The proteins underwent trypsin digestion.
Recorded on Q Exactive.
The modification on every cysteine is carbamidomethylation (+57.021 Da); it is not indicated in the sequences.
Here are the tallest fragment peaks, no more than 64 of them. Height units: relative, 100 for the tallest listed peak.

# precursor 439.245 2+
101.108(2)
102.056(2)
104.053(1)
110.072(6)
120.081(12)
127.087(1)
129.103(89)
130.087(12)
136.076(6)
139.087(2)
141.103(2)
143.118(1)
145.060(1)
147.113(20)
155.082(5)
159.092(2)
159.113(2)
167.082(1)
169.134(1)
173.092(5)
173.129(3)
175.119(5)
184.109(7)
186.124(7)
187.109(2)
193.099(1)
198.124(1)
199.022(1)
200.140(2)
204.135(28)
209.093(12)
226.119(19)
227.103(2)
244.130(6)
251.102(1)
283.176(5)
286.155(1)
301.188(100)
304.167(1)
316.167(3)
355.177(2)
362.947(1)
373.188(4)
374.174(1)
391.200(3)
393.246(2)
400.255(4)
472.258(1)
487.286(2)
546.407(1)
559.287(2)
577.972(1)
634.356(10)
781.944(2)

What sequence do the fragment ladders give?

A precursor at m/z 439.245 with charge 2+ means a neutral mass of 876.475 Da.

y series | from C-terminus | start H2O + H+ (19.018):
y1 147.113: +128.095 = K
y2 204.135: +57.022 = G
y3 301.188: +97.053 = P
y4 400.255: +99.067 = V
y5 487.286: +87.031 = S
y6 634.356: +147.070 = F
Difference between MH+ and the last y ion: 243.13 = possibly D + K, or R + S

b-ion series, N-terminus onward, starting at 1.007 (a proton):
b2 244.130: +243.123 = possibly D + K, or R + S
b3 391.200: +147.070 = F

So far the sequence reads <gap 243.123>FSVPGK, with masses in place of the unread parts.

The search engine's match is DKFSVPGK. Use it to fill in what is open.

Gap 243.123 -> DK (243.122)
Its calculated mass is 876.471 Da, and the precursor gives 876.475.

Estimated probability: 99%
Assigned peaks: 101.108 is immonium K | 120.081 is immonium F | 127.087 is PG-CO internal | 129.103 is y1-H2O | 130.087 is y1-NH3 | 147.113 is y1 | 155.082 is PG internal | 186.124 is y2-H2O | 187.109 is y2-NH3 | 204.135 is y2 | 226.119 is b2-H2O | 227.103 is b2-NH3 | 244.130 is b2 | 283.176 is y3-H2O | 301.188 is y3 | 373.188 is b3-H2O | 374.174 is b3-NH3 | 391.200 is b3 | 400.255 is y4 | 487.286 is y5 | 559.287 is b5-H2O | 634.356 is y6